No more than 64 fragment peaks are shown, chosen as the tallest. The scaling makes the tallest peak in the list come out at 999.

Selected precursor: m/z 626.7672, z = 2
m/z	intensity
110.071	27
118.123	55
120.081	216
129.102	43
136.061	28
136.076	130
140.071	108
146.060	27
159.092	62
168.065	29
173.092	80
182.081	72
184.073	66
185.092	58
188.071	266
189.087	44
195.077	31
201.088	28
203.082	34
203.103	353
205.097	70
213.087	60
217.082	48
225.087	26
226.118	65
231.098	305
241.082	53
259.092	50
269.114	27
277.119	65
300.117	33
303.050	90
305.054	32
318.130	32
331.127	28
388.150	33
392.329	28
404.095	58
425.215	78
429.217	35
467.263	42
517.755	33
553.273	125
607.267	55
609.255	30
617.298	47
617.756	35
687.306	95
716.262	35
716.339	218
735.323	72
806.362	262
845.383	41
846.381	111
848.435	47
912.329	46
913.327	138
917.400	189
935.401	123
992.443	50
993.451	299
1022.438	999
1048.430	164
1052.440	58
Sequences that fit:
  TESEAQRDMW - 0.99
Modifications: none
Formula: C51H77N15O20S
Mass error: +0.7 ppm
Matched intensity: 48%
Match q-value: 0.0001
Protein match: Arf-GAP with Rho-GAP domain, ANK repeat and PH domain-containing protein 3 (ARAP3, Q8WWN8)
Position in protein: 361-370
Species: Homo sapiens
Observed mass: 1251.520 Da
Residues whose order the peaks leave open: T1-E2, R7-D8
Explained peaks: 205.10 (y1 +W), 607.27 (y4 +RDM), 735.32 (y5 +Q), 806.36 (y6 +A), 935.40 (y7 +E), 1022.44 (y8 +S), 231.10 (b2 +TE), 318.13 (b3 +S), 917.40 (b8), 1048.43 (b9 +M), 213.09 (b2-H2O), 300.12 (b3-H2O), 203.10 (a2), 617.76 (parent-H2O^2), 173.09 (internal-EA-CO), 189.09 (internal-ES-CO), 201.09 (internal-EA), 217.08 (internal-ES), 159.09 (immonium W)
Apparently also in the isolation window: EEFEYQRSY (2+, m/z 625.77): 182.08 (y1), 259.09 (b2), 269.11 (y2), 425.22 (y3), 553.27 (y4), 716.34 (y5), 845.38 (y6), 992.44 (y7)

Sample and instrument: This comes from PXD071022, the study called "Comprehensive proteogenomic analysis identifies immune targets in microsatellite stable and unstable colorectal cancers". Species of origin: Homo sapiens. Experimental condition: material: primary tumor tissue (sigmoid colon); clinical group: colon adenocarcinoma; extract: HLA class I peptides (W6/32 immunoprecipitation). No protease digestion was performed before the peptides were measured. Spectra were acquired on Orbitrap Ascend.